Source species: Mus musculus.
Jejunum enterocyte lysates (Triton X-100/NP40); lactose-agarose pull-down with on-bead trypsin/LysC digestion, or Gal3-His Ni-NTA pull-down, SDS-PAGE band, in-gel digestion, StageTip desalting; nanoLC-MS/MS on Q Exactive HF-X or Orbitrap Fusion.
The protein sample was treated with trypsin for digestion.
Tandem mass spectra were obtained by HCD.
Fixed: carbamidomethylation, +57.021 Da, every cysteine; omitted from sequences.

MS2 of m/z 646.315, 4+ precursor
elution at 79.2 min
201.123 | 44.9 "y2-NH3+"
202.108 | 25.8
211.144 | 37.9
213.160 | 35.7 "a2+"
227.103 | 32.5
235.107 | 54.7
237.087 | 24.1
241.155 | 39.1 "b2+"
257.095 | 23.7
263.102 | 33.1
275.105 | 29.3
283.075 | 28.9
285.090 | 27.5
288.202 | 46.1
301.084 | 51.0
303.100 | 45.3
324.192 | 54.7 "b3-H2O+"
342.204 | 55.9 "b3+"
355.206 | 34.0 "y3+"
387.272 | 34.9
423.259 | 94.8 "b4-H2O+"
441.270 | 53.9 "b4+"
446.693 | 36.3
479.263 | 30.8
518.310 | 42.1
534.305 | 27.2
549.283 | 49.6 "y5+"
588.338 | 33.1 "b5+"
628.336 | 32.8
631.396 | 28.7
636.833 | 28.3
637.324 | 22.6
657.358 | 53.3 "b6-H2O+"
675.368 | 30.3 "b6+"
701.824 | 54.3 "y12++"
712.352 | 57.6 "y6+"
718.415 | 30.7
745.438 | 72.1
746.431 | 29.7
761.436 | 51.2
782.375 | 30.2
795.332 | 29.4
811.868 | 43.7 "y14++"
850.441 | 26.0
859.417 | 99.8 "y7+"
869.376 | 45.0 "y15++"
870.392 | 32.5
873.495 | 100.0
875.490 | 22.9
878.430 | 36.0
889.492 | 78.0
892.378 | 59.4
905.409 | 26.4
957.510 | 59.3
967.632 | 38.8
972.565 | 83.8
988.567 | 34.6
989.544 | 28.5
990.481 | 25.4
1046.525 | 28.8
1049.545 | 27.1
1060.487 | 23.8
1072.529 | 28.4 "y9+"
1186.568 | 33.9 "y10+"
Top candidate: [Acetyl]-VVTVFSVADGYSENNVFYGHHAK
Confidence in the match: probable
PTMs: acetylation on the N-terminus; Molecular formula: C118H168N30O36; Protein match: WD repeat-containing protein 1 (Wdr1, O88342); Neutral mass: 2581.231 Da